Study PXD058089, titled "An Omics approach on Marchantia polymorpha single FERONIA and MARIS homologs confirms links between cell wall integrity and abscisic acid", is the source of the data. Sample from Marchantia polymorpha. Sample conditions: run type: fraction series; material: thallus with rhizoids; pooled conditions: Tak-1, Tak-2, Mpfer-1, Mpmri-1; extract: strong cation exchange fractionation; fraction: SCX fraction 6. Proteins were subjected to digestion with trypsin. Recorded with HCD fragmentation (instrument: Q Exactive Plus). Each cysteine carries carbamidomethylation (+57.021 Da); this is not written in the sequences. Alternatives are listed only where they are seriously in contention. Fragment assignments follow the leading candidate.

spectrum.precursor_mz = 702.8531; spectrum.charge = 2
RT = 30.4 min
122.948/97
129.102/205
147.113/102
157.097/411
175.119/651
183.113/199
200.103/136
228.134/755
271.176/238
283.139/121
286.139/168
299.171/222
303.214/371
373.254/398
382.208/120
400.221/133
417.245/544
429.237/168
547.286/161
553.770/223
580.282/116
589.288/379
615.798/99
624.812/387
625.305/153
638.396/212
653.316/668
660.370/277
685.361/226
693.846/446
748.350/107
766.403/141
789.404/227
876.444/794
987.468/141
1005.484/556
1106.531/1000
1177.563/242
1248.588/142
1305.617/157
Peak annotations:
y1	147.11
y2	303.21
y4	547.29
y5	660.37
y6	789.40
y7	876.44
y8	1005.48
y9	1106.53
y9++	553.77
y10	1177.56
y10++	589.29
y11	1248.59
y11++	624.81
y12	1305.62
y12++	653.32
b2	157.10
b3	228.13
b4	299.17
b5	400.22
b10	987.47
y10-H2O++	580.28
y11-H2O++	615.80
b5-H2O	382.21
a2	129.10
a4	271.18
precursor-H2O++	693.85
int. GAA	200.10
Best candidate: VGAATESELEDRK
Reliability: 99%
Other candidates: none found
Mods: none
Molecular formula: C57H97N17O24
Error: +1.7 ppm
Backbone bonds with an ion: 12 of 12
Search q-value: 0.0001
Protein match: RuBisCO large subunit-binding protein subunit alpha, chloroplastic (AXG93_509s1240, A0A176WBB0)
Position in protein: 444-456
Taxon: Marchantia polymorpha
Observed mass: 1403.692 Da
Residues the ladder does not order: none